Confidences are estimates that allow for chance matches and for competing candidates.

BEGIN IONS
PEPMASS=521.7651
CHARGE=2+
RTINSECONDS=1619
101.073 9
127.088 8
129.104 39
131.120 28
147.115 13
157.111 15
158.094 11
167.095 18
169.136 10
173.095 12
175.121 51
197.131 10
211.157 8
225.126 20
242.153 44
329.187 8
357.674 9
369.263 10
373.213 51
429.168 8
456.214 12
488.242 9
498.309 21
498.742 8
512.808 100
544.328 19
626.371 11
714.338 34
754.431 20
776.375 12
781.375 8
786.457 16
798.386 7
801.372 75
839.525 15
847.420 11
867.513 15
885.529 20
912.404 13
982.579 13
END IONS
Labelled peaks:
mz,ion
147.115,y1 +K
373.213,y3 +PE
488.242,y4 +D
714.338,y6 +PE
357.674,y6^2+
801.372,y7 +S
242.153,b2 +IQ
329.187,b3 +S
129.104,y1-H2O
912.404,y8-NH3
456.214,y8-H2O^2+
225.126,b2-NH3
429.168,internal SPED
101.073,imm. Q
Putative peptide: IQSPEDPEK
Certainty: 99%
Runners-up: none
PTMs: none
Monoisotopic mass: 1041.4979 Da
Cleavages seen: 5 of 8
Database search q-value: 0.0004
From protein: DNA-directed RNA polymerase subunit beta (rpoB, A0AB35G0Y6)
Probable co-eluting peptide: RVIEQQIR, 2+, precursor 521.32. Ions: y1 175.121, b3 369.263, b4 498.309, y4 544.328, b5 626.371, b6 754.431, y6 786.457, b7 867.513, y7 885.529

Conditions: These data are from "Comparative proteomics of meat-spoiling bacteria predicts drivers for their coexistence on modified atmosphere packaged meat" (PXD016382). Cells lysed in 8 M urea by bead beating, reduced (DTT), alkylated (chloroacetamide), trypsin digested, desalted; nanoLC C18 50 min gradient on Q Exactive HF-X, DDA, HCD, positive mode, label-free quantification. Sample details: material: bacterial cells; medium: meat simulation medium; time: exponential growth phase. Enzyme: trypsin. Spectra were recorded on Q Exactive HF-X using HCD fragmentation.